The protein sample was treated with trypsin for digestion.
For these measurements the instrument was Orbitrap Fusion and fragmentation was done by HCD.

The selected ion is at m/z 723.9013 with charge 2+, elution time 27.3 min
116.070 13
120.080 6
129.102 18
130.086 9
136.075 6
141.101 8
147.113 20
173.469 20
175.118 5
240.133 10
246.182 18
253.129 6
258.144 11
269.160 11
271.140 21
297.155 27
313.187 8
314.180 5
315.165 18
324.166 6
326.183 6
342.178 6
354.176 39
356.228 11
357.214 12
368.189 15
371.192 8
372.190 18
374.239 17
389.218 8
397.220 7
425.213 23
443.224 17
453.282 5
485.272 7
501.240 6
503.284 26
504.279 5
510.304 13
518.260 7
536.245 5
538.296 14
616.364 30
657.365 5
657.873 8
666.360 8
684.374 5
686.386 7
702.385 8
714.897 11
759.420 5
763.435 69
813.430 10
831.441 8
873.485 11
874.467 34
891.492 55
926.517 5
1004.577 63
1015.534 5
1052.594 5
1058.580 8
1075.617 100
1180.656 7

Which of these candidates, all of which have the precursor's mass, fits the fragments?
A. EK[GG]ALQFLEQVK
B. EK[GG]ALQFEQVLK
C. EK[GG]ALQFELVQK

A fits best. Count of matched b and y ions: 13 for A, 10 for B and 11 for C.

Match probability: 0.99
Ion assignments: 1075.617 [y9+], 763.435 [y6+], 1004.577 [y8+], 891.492 [y7+], 354.176 [b2-H2O+], 874.467 [y7-NH3+], 616.364 [y5+], 503.284 [y4+], 425.213 [b3-H2O+], 147.113 [y1+], 246.182 [y2+], 372.190 [b2+], 129.102 [y1-H2O+], 443.224 [b3+], 374.239 [y3+], 538.296 [b4-H2O+], 357.214 [y3-NH3+], 714.897 [parent-H2O++], 356.228 [y3-H2O+], 873.485 [y7-H2O+], 813.430 [b6-H2O+], 130.086 [y1-NH3+], 389.218 [internal LQF], 1058.580 [y9-NH3+], 371.192 [internal LEQ], 666.360 [b5-H2O+], 831.441 [b6+], 313.187 [internal ALQ], 518.260 [internal QFLE], 485.272 [y4-H2O+], 120.080 [F immonium], 314.180 [internal K[GG]A], 684.374 [b5+], 926.517 [b7-H2O+]